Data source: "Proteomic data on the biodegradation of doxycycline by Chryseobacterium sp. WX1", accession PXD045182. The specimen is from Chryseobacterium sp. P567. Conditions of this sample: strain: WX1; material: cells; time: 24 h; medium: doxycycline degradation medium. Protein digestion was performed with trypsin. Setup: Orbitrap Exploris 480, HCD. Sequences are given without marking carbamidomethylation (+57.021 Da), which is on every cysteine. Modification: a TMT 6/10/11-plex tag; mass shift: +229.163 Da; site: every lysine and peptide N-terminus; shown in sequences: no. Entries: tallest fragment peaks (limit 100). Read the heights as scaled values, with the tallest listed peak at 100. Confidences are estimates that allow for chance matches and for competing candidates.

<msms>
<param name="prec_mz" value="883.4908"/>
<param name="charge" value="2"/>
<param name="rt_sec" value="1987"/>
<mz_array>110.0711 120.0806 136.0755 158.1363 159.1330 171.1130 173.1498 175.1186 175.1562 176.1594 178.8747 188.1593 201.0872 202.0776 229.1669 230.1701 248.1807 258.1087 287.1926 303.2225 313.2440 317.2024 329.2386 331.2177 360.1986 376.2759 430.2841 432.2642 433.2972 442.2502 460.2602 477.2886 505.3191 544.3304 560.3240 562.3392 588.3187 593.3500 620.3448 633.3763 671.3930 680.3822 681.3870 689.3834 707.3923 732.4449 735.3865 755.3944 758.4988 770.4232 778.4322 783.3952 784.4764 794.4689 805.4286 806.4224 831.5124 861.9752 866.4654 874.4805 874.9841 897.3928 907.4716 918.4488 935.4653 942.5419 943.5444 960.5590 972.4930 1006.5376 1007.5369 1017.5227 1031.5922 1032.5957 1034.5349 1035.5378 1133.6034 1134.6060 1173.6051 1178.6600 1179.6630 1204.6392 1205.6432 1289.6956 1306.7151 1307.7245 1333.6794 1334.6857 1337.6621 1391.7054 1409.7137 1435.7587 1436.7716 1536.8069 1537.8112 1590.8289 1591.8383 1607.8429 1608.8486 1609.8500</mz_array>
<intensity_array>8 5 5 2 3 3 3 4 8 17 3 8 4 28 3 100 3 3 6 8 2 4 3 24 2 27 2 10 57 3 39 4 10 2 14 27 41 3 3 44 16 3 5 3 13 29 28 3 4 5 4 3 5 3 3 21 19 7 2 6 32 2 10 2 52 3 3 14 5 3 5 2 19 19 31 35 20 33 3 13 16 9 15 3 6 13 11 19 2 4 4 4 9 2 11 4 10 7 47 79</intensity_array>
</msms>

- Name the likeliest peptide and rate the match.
  TEQFAEVVAEGK
How sure: 0.99

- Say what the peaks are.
  230.1701 = cleaved tag | 433.2972 = y2 | 935.4653 = b6 | 633.3763 = y4 | 588.3187 = b3 | 460.2602 = b2 | 1035.5378 = b7 iso1 | 874.9841 = p-NH3++ | 1034.5349 = b7 | 732.4449 = y5 | 735.3865 = b4 | 376.2759 = y1 | 562.3392 = y3 | 331.2177 = b1 | 806.4224 = b5 | 1133.6034 = b8 | 1032.5957 = y8 iso1 | 831.5124 = y6 | 1031.5922 = y8 | 1179.6630 = y9 iso1 | 960.5590 = y7 | 560.3240 = a3 | 707.3923 = a4 | 1178.6600 = y9 | 1333.6794 = b10 | 432.2642 = a2 | 907.4716 = a6 | 1204.6392 = b9 | 303.2225 = a1 | 1306.7151 = y10 | 874.4805 = p-H2O++ | 120.0806 = Imm-F | 778.4322 = a5 | 201.0872 = int(AE) | 1435.7587 = y11 | 1289.6956 = y10-NH3 | 1006.5376 = a7 | 943.5444 = y7-H2O iso1 | 442.2502 = b2-H2O | 258.1087 = int(EQ) | 171.1130 = int(VA) | 942.5419 = y7-H2O | 544.3304 = y3-H2O

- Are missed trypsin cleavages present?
  None were missed.